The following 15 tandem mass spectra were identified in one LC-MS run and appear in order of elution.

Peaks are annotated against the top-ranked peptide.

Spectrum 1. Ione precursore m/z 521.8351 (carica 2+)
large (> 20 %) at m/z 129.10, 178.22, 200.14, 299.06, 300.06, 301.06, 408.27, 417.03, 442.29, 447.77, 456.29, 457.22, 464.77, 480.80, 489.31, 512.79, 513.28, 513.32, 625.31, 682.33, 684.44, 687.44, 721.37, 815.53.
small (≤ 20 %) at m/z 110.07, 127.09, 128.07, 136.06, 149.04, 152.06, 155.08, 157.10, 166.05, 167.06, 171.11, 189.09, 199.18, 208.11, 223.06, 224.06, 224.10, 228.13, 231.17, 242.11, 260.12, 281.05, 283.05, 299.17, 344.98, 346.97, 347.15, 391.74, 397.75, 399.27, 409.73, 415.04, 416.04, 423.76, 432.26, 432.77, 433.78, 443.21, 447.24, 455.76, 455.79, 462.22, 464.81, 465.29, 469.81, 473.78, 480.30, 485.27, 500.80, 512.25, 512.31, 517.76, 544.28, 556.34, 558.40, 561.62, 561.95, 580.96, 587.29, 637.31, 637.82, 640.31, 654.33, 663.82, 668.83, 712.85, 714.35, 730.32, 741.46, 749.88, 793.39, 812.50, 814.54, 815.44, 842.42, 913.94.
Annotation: 231.17 y2, 558.40 y5, 687.44 y6, 815.53 y7, 408.27 y7^2, 464.81 y8^2, 228.13 b2, 485.27 b4, 741.46 b6, 812.50 b7, 456.29 b8^2, 399.27 y7-H2O^2, 397.75 b7-H2O^2, 447.77 b8-NH3^2, 200.14 a2, 513.32 precursor-NH3^2
Peptide candidates:
  NLKEKKAVL | 99%
Precursor mass error: +1.0 ppm; Share of listed intensity explained: 26%

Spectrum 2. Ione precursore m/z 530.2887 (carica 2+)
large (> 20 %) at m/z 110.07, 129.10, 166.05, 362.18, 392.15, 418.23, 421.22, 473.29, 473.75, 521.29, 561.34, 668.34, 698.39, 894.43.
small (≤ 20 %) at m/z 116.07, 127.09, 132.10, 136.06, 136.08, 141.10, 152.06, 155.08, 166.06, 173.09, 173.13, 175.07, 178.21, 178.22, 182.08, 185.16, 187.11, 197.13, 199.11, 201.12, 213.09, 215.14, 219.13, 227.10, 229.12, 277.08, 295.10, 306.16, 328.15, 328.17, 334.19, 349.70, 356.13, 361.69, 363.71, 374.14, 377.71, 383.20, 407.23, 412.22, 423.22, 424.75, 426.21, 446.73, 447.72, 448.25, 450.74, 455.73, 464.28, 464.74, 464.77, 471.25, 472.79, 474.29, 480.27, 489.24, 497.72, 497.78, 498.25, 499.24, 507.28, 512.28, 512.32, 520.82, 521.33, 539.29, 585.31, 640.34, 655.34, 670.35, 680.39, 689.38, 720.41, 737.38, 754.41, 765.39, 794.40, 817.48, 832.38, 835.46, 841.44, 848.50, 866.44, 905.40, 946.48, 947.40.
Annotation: 132.10 y1, 219.13 y2, 306.16 y3, 561.34 y5, 698.39 y6, 349.70 y6^2, 835.46 y7, 418.23 y7^2, 362.18 b3, 499.24 b4, 655.34 b5, 328.17 b5^2, 754.41 b6, 377.71 b6^2, 841.44 b7, 421.22 b7^2, 464.74 b8^2, 201.12 y2-H2O, 680.39 y6-H2O, 737.38 b6-NH3, 412.22 b7-H2O^2, 455.73 b8-H2O^2, 197.13 a2, 334.19 a3, 471.25 a4, 521.29 precursor-H2O^2, 175.07 internal-SS, 187.11 internal-VS, 480.27 internal-HRVS, 110.07 imm H
Peptide candidates:
  (pyro)-QIHHRVSSL | 99%
Precursor mass error: +0.7 ppm; Share of listed intensity explained: 45%
Probable co-eluting peptide: GPDRLEPEM(ox)/2 at m/z 530.24, with 155.08 b2, 166.05 y1, 295.10 y2, 392.15 y3, 426.21 b4, 539.29 b5, 668.34 b6, 765.39 b7, 894.43 b8, 905.40 y7

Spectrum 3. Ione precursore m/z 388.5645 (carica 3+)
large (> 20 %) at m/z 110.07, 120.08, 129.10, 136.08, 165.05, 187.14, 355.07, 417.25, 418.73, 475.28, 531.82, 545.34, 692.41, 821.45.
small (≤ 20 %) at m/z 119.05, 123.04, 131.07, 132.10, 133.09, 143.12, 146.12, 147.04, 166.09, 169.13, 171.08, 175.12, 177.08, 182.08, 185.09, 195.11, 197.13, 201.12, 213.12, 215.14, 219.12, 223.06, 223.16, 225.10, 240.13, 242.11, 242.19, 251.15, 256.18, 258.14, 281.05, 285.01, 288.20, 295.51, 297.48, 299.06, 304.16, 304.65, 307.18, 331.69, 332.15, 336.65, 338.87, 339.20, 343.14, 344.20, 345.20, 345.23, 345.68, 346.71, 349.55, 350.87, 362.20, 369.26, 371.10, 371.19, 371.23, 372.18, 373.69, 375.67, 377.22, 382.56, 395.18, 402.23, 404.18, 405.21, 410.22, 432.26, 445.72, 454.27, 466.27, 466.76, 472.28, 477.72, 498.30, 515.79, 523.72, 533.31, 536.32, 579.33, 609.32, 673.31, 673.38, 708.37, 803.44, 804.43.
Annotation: 132.10 y1, 288.20 y2, 417.25 y3, 545.34 y4, 692.41 y5, 346.71 y5^2, 821.45 y6, 475.28 y7^2, 531.82 y8^2, 215.14 b2, 472.28 b4, 803.44 y6-H2O, 804.43 y6-NH3, 402.23 y6-H2O^2, 466.27 y7-H2O^2, 466.76 y7-NH3^2, 197.13 b2-H2O, 454.27 b4-H2O, 187.14 a2, 382.56 precursor-H2O^3, 371.23 internal-LKE, 405.21 internal-KEF, 533.31 internal-KEFK, 120.08 imm F
Peptide candidates:
  TLKEFKERL | 99%
Precursor mass error: +0.6 ppm; Share of listed intensity explained: 40%

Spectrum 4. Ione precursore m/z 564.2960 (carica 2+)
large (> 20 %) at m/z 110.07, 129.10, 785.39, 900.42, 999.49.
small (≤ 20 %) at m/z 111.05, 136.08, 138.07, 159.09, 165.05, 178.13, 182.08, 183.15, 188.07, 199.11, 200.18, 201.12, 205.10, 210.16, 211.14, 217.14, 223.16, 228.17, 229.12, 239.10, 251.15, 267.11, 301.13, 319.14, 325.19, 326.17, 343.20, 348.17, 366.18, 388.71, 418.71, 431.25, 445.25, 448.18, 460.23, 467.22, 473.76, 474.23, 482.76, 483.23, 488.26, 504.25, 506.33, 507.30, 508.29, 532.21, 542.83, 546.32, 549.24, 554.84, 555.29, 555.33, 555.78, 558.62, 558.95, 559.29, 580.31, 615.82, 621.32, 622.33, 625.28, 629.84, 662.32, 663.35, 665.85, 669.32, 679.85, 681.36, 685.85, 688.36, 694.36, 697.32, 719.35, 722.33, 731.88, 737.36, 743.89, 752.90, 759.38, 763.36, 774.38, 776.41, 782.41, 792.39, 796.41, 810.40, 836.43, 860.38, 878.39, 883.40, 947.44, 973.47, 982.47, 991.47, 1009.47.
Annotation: 182.08 y1, 239.10 y2, 508.29 y4, 622.33 y5, 785.39 y6, 900.42 y7, 999.49 y8, 228.17 b2, 343.20 b3, 776.41 b6, 388.71 b6^2, 445.25 b7^2, 473.76 b8^2, 883.40 y7-NH3, 982.47 y8-NH3, 210.16 b2-H2O, 211.14 b2-NH3, 325.19 b3-H2O, 326.17 b3-NH3, 488.26 b4-H2O, 759.38 b6-NH3, 200.18 a2, 555.29 precursor-H2O^2, 555.78 precursor-NH3^2, 136.08 imm Y
Peptide candidates:
  KVDYNRLGY | 99%
Precursor mass error: +0.3 ppm; Share of listed intensity explained: 44%
Probable co-eluting peptide: HLDTLTEHY/2 at m/z 564.77, with 251.15 b2, 319.14 y2, 366.18 b3, 448.18 y3, 467.22 b4, 580.31 b5, 662.32 y5, 681.36 b6, 763.36 y6, 810.40 b7, 878.39 y7, 991.47 y8

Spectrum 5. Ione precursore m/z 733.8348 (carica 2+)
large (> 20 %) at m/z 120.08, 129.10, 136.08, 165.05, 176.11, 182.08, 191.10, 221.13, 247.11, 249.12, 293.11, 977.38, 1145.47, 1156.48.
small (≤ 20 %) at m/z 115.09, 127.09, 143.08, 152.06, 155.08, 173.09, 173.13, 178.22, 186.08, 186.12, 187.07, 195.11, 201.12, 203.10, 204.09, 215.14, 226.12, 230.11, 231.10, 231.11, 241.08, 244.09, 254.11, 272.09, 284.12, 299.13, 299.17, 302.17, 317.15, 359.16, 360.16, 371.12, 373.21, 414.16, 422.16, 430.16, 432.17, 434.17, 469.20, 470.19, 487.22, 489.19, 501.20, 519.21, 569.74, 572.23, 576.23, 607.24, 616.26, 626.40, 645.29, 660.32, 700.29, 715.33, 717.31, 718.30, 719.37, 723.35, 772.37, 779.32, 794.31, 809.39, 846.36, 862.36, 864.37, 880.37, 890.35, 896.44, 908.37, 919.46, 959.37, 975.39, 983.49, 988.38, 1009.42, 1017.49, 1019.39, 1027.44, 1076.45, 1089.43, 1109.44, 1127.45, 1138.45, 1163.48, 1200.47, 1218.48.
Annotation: 191.10 y2, 143.08 b2, 230.11 b3, 317.15 b4, 432.17 b5, 519.21 b6, 718.30 b8, 862.36 b10, 977.38 b11, 1076.45 b12, 1163.48 b13, 173.09 y2-H2O, 373.21 y4-H2O, 1017.49 y11-H2O, 299.13 b4-H2O, 414.16 b5-H2O, 501.20 b6-H2O, 572.23 b7-H2O, 700.29 b8-H2O, 959.37 b11-H2O, 1145.47 b13-H2O, 115.09 a2, 302.17 internal-SLT, 359.16 internal-GSDV
Peptide candidates:
  AASSDSAQGSDVSLTA | 99%
Precursor mass error: +1.2 ppm; Share of listed intensity explained: 25%

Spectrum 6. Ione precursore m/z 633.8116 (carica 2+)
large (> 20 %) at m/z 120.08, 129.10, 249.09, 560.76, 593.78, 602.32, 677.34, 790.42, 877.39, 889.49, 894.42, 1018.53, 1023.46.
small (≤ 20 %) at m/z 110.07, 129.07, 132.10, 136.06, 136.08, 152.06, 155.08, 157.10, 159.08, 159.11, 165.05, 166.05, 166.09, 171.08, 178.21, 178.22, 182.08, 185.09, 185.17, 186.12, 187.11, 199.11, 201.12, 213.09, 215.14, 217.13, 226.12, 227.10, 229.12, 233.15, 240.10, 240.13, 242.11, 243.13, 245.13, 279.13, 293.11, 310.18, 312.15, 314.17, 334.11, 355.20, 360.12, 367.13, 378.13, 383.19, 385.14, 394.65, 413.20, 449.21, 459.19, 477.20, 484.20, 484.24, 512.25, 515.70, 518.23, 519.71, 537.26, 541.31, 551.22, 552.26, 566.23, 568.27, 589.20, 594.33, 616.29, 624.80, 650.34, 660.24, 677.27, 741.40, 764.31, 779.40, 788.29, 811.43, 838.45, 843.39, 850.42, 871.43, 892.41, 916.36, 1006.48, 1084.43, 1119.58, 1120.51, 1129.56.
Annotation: 182.08 y1, 677.34 y5, 790.42 y6, 889.49 y7, 1018.53 y8, 1119.58 y9, 249.09 b2, 378.13 b3, 477.20 b4, 185.09 b2-CH4SO, 360.12 b3-H2O, 413.20 b4-CH4SO, 459.19 b4-H2O, 449.21 a4, 624.80 precursor-H2O^2, 136.08 imm Y
Peptide candidates:
  M(ox)TEVLPNQRY | 99%
Precursor mass error: +1.0 ppm; Share of listed intensity explained: 30%

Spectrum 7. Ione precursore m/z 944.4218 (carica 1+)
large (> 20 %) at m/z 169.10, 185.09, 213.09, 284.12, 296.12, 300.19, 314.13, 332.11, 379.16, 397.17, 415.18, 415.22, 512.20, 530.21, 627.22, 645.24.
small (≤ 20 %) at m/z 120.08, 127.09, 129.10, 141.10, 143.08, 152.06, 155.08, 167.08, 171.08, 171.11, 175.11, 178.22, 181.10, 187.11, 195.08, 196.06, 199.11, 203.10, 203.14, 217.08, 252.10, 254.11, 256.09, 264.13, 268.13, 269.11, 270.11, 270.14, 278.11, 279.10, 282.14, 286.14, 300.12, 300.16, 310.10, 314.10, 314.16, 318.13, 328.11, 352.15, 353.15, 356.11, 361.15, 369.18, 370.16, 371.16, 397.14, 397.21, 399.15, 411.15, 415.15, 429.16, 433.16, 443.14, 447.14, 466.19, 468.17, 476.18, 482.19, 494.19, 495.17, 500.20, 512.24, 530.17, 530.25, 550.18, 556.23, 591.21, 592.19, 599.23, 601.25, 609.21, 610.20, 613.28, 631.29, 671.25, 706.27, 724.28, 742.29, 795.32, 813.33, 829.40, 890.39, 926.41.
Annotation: 203.14 y2, 300.19 y3, 415.22 y4, 631.29 y6, 829.40 y8, 213.09 b2, 314.13 b3, 415.18 b4, 530.21 b5, 645.24 b6, 742.29 b7, 813.33 b8, 397.21 y4-H2O, 512.24 y5-H2O, 613.28 y6-H2O, 397.17 b4-H2O, 512.20 b5-H2O, 627.22 b6-H2O, 724.28 b7-H2O, 795.32 b8-H2O, 185.09 a2, 286.14 a3, 926.41 precursor-H2O, 141.10 internal-PA-CO, 169.10 internal-PA, 171.11 internal-PT-CO, 175.11 internal-TT-CO, 181.10 internal-PT-H2O, 199.11 internal-PT, 203.10 internal-TT, 217.08 internal-TD, 282.14 internal-PTT-H2O, 284.12 internal-DPA, 300.12 internal-TTD-H2O, 300.16 internal-PTT, 314.10 internal-TDD-H2O, 318.13 internal-TTD, 328.11 internal-DDP, 332.11 internal-TDD, 399.15 internal-DDPA, 429.16 internal-TDDP, 433.16 internal-TTDD
Peptide candidates:
  DPTTDDPAL | 99%
Precursor mass error: +1.1 ppm; Share of listed intensity explained: 71%

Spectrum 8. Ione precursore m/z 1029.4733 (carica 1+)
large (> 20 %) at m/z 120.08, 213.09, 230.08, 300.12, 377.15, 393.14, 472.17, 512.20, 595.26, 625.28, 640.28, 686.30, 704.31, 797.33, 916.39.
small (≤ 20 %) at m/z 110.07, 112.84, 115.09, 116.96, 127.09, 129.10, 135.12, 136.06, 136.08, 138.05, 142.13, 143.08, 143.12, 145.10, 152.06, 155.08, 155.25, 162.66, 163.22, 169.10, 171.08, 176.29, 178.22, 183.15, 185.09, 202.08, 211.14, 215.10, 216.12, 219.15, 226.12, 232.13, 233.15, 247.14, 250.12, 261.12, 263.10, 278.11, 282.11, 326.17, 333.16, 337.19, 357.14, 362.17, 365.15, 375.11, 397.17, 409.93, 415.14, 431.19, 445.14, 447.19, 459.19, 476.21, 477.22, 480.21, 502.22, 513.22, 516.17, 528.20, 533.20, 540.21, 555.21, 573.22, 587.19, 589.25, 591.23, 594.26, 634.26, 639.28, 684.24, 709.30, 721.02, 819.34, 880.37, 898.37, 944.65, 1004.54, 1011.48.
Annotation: 233.15 y2, 704.31 y7, 819.34 y8, 916.39 y9, 211.14 b2, 326.17 b3, 625.28 b6, 797.33 b8, 898.37 b9, 502.22 y5-H2O, 589.25 y6-H2O, 686.30 y7-H2O, 880.37 b9-H2O, 183.15 a2, 282.11 internal-DPS-H2O, 300.12 internal-DPS, 357.14 internal-PSDG, 375.11 internal-SDGD, 397.17 internal-PDPS, 415.14 internal-DPSD, 472.17 internal-PSDGD, 573.22 internal-PSDGDT
Peptide candidates:
  LPDPSDGDTL | 99%
Precursor mass error: -0.2 ppm; Share of listed intensity explained: 37%

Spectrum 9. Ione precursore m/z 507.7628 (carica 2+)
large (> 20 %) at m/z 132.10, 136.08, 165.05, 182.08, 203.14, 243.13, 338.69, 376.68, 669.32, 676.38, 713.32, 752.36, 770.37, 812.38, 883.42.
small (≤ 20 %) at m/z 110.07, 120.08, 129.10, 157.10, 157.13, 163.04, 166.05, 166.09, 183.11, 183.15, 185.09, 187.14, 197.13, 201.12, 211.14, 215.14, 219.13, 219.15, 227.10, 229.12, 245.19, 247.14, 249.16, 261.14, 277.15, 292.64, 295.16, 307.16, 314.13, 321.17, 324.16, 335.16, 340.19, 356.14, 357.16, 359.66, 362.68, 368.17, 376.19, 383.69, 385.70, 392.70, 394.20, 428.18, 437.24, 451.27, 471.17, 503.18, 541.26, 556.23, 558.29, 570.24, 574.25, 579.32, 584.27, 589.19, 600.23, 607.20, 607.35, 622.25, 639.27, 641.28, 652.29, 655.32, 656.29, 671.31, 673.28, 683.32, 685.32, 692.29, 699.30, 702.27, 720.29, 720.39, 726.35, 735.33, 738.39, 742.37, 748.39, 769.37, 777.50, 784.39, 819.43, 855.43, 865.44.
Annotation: 132.10 y1, 203.14 y2, 211.14 b2, 437.24 b4, 584.27 b5, 713.32 b6, 812.38 b7, 883.42 b8, 748.39 b7-CH4SO, 819.43 b8-CH4SO, 183.15 a2, 685.32 a6, 784.39 a7, 855.43 a8, 324.16 internal-PPE, 503.18 internal-PEM(ox)E, 600.23 internal-PPEM(ox)E, 673.28 internal-PEM(ox)EVA, 699.30 internal-PPEM(ox)EV
Peptide candidates:
  LPPEM(ox)EVAL | 99%
Precursor mass error: +0.7 ppm; Share of listed intensity explained: 33%

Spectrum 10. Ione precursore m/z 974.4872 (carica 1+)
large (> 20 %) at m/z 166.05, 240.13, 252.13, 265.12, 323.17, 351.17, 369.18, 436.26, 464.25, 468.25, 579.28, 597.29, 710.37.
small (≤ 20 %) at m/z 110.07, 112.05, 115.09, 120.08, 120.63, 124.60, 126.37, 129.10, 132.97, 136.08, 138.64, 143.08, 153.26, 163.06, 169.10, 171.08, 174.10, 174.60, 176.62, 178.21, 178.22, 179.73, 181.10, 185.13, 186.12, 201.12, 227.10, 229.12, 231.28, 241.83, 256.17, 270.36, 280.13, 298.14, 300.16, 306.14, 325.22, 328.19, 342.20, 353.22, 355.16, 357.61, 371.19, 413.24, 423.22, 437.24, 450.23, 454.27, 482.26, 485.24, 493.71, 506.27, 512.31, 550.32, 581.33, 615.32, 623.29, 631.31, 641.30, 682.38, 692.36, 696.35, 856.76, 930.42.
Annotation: 166.05 y1, 265.12 y2, 227.10 b2, 298.14 b3, 369.18 b4, 482.26 b5, 597.29 b6, 710.37 b7, 201.12 y2-CH4SO, 351.17 b4-H2O, 464.25 b5-H2O, 579.28 b6-H2O, 692.36 b7-H2O, 454.27 a5, 682.38 a7, 240.13 internal-PAA, 256.17 internal-AAI, 300.16 internal-AID, 328.19 internal-DLV, 342.20 internal-IDL, 353.22 internal-PAAI, 371.19 internal-AAID, 413.24 internal-AIDL, 468.25 internal-PAAID, 581.33 internal-PAAIDL
Peptide candidates:
  EPAAIDLVM(ox) | 99%
Precursor mass error: +0.9 ppm; Share of listed intensity explained: 58%

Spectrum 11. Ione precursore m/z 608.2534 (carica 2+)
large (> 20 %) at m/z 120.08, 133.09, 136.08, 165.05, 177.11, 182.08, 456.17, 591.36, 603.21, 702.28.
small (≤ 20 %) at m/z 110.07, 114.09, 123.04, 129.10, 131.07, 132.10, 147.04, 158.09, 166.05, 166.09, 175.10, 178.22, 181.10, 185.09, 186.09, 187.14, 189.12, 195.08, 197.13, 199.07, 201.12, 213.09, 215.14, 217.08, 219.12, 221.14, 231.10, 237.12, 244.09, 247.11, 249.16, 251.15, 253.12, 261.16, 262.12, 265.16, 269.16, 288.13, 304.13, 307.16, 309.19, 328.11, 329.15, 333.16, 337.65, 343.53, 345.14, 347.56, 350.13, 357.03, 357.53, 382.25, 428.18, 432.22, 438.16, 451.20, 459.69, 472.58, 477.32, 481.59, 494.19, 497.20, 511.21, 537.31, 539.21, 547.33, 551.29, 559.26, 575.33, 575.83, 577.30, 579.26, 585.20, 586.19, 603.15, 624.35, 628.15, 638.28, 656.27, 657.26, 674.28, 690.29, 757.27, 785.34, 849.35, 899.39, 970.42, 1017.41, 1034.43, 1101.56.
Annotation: 182.08 y1, 253.12 y2, 213.09 b2, 328.11 b3, 456.17 b4, 603.21 b5, 702.28 b6, 849.35 b7, 1034.43 b9, 350.13 y3-NH3, 497.20 y4-NH3, 195.08 b2-H2O, 438.16 b4-H2O, 539.21 b5-CH4SO, 585.20 b5-H2O, 638.28 b6-CH4SO, 785.34 b7-CH4SO, 899.39 b8-CH4SO, 970.42 b9-CH4SO, 1017.41 b9-NH3, 185.09 a2, 428.18 a4, 674.28 a6, 158.09 internal-NA-CO, 186.09 internal-NA, 199.07 internal-TD-H2O, 217.08 internal-TD, 219.12 internal-M(ox)V-CO, 244.09 internal-DQ, 247.11 internal-M(ox)V, 262.12 internal-FN, 333.16 internal-FNA, 345.14 internal-TDQ, 432.22 internal-VFNA, 120.08 imm F, 136.08 imm Y
Peptide candidates:
  (pyro)-QTDQM(ox)VFNAY | 99%
Precursor mass error: +0.7 ppm; Share of listed intensity explained: 52%

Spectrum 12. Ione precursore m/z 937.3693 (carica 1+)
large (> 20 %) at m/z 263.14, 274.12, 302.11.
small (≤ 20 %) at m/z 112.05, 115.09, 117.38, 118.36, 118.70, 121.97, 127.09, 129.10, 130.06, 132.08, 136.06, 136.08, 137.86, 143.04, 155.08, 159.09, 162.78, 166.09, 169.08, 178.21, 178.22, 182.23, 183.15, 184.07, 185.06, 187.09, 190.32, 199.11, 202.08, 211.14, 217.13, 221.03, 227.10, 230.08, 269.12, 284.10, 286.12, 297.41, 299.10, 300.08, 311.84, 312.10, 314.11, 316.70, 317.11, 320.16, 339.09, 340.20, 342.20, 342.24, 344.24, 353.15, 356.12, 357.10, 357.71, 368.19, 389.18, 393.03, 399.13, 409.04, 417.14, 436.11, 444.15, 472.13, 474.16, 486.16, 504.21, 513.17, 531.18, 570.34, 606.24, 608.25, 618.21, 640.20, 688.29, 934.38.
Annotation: 166.09 y1, 263.14 y2, 320.16 y3, 302.11 b2, 417.14 b3, 531.18 b4, 618.21 b5, 389.18 y4-H2O, 504.21 y5-NH3, 513.17 b4-H2O, 274.12 a2, 127.09 internal-GP-CO, 155.08 internal-GP, 184.07 internal-NS-H2O, 202.08 internal-NS, 230.08 internal-DN, 299.10 internal-DNS-H2O, 317.11 internal-DNS, 159.09 imm W
Peptide candidates:
  DWDNSGPF | 99%
Precursor mass error: +0.7 ppm; Share of listed intensity explained: 56%

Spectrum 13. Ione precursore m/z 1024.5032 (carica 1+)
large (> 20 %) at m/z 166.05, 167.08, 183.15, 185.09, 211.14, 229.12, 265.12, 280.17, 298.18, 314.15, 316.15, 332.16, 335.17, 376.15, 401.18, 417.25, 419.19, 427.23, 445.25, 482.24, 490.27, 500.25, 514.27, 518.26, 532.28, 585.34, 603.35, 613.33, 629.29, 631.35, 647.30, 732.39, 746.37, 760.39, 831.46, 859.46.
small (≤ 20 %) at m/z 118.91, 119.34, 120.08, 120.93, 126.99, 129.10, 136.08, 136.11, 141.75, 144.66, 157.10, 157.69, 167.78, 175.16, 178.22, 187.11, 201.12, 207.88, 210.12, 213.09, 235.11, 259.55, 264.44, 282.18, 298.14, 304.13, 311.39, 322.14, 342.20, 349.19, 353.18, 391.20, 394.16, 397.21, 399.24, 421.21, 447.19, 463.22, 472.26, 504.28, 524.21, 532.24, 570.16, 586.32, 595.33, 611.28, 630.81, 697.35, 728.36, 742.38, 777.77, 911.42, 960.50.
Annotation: 166.05 y1, 265.12 y2, 394.16 y3, 911.42 y8, 211.14 b2, 298.18 b3, 445.25 b4, 532.28 b5, 631.35 b6, 760.39 b7, 859.46 b8, 201.12 y2-CH4SO, 376.15 y3-H2O, 427.23 b4-H2O, 514.27 b5-H2O, 613.33 b6-H2O, 742.38 b7-H2O, 183.15 a2, 417.25 a4, 504.28 a5, 603.35 a6, 732.39 a7, 831.46 a8, 960.50 precursor-CH4SO, 298.14 internal-SVE-H2O, 304.13 internal-SFS-H2O, 314.15 internal-PSF-H2O, 316.15 internal-SVE, 322.14 internal-SFS, 332.16 internal-PSF, 419.19 internal-PSFS, 421.21 internal-SFSV, 463.22 internal-FSVE, 518.26 internal-PSFSV, 647.30 internal-PSFSVE, 120.08 imm F
Peptide candidates:
  LPSFSVEVM(ox) | 99%
Precursor mass error: +1.2 ppm; Share of listed intensity explained: 58%

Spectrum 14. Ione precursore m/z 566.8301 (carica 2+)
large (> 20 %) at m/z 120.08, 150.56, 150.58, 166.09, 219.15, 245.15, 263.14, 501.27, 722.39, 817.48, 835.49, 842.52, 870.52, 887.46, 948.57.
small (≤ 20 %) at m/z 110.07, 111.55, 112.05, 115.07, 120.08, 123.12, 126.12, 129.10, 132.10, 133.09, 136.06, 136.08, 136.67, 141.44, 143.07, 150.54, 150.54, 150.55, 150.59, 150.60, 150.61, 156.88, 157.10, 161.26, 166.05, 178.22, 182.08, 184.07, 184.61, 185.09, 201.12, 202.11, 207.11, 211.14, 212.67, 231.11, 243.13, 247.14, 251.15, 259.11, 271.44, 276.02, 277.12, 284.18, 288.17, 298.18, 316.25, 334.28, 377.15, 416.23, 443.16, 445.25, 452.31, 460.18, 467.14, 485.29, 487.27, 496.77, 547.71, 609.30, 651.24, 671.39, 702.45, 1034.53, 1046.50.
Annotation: 166.09 y1, 263.14 y2, 722.39 y6, 835.49 y7, 948.57 y8, 185.09 b2, 298.18 b3, 870.52 b8, 157.10 a2, 842.52 a8, 120.08 imm F
Peptide candidates:
  SPLIGRFVPF | 99%
Precursor mass error: +1.4 ppm; Share of listed intensity explained: 34%
Probable co-eluting peptide: VFDTAIAHLF/2 at m/z 567.30, with 247.14 b2, 416.23 y3, 487.27 y4, 671.39 y6, 887.46 y8, 1034.53 y9

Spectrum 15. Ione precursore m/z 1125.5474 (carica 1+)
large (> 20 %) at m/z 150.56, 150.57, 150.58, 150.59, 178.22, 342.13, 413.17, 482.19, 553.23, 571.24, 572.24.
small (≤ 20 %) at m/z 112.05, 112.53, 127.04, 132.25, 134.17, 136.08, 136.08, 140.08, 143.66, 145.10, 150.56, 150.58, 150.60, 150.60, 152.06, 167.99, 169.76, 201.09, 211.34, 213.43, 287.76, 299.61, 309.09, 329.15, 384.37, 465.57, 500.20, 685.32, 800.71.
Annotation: 329.15 y2, 342.13 b3, 413.17 b4, 500.20 b5, 571.24 b6, 482.19 b5-H2O, 553.23 b6-H2O, 201.09 internal-EA, 136.08 imm Y
Peptide candidates:
  (pyro)-QTEASALLYF | 99%
Precursor mass error: +1.0 ppm; Share of listed intensity explained: 43%

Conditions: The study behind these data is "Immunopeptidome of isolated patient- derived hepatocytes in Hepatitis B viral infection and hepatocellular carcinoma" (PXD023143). Source species: Homo sapiens. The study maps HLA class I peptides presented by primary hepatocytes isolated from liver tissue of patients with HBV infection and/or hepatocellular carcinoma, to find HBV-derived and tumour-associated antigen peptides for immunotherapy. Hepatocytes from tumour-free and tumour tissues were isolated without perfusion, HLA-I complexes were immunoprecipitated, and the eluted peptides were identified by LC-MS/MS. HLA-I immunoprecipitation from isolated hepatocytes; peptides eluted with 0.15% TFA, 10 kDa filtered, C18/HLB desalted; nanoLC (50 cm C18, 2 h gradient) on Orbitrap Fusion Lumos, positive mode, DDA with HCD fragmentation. Sample details: extract: HLA-I bound peptides (immunoprecipitation). No protease was used to prepare these peptides. The fragmentation method was HCD, and the measurements were made on Orbitrap Fusion Lumos.